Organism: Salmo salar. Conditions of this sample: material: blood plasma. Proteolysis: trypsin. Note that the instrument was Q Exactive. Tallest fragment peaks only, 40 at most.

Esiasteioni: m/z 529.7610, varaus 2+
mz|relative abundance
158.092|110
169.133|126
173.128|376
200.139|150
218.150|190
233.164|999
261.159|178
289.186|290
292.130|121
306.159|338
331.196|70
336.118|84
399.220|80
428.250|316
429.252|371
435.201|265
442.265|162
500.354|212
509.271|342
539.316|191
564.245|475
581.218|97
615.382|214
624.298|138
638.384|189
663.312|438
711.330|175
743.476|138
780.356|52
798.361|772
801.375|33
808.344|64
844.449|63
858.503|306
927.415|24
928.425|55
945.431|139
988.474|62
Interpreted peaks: 218.150 y2; 289.186 y3; 509.271 y5; 624.298 y6; 711.330 y7; 798.361 y8; 945.431 y9; 261.159 b2; 200.139 y2-H2O; 780.356 y8-H2O; 927.415 y9-H2O; 233.164 a2; 292.130 int. GYA; 336.118 int. DGY
Interpretation: LFSSDGYAAK
Match probability: 99%
Modified residues: none; Formula: C48H71N11O16; Mass error: -0.5 ppm; Bonds covered: 7 of 9; Neutral mass: 1057.507 Da; Cleavage: one end was not made by the enzyme